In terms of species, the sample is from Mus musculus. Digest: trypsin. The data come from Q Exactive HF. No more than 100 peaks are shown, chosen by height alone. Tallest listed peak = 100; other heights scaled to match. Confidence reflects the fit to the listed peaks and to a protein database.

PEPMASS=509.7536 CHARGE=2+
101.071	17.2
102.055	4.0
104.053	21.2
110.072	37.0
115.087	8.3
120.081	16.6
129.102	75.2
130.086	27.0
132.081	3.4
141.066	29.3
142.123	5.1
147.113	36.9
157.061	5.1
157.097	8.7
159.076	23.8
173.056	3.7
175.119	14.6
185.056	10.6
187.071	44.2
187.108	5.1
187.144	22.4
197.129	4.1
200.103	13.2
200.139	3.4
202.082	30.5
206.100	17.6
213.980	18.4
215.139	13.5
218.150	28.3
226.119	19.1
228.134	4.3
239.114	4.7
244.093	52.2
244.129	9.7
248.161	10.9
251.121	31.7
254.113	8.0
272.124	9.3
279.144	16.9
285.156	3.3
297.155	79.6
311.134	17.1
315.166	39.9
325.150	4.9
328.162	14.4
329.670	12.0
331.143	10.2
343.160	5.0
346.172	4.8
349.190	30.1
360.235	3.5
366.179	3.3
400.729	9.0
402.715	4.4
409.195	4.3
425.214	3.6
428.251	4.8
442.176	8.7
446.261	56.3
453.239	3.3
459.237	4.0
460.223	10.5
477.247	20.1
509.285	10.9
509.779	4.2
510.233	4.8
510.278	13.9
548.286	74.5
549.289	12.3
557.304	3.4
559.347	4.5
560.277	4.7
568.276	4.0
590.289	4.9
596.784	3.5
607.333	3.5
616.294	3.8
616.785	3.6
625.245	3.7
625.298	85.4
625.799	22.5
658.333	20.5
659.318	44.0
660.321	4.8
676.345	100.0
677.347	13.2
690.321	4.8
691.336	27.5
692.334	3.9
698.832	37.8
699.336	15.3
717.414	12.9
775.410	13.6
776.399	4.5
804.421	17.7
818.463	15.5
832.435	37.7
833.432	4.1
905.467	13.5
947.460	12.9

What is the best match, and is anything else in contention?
{"AN(deam)GVQAQMAK": "secure"}

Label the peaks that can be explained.
676.345 -> y6 | 129.102 -> y1-H2O | 548.286 -> y5 | 244.093 -> b3 | 187.071 -> b2 | 659.318 -> y6-NH3 | 315.166 -> a4 | 832.435 -> y8 | 147.113 -> y1 | 349.190 -> y3 | 218.150 -> y2 | 130.086 -> y1-NH3 | 159.076 -> a2 | 104.053 -> Imm-M | 477.247 -> y4 | 101.071 -> Imm-Q | 328.162 -> internal QAQ | 775.410 -> y7 | 677.347 -> y6 iso1 | 947.460 -> y9 | 549.289 -> y5 iso1 | 460.223 -> y4-NH3 | 331.143 -> internal AQM | 272.124 -> internal N(deam)GV | 343.160 -> b4 | 325.150 -> b4-H2O | 660.321 -> y6-NH3 iso1 | 833.432 -> y8 iso1 | 459.237 -> y4-H2O | 200.139 -> y2-H2O | 285.156 -> internal GVQ

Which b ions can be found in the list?
b2, b3 and b4.

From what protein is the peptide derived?
RNA-binding motif, single-stranded-interacting protein 1 (Rbms1, Q91W59), residues 125 to 134; number of other genes with the same peptide: 1.

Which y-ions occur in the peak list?
y1, y2, y3, y4, y5, y6, y7, y8 and y9.

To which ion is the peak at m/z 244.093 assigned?
For m/z 244.093, the assignment is b3: the first 3 residues (ANG), charge 1+.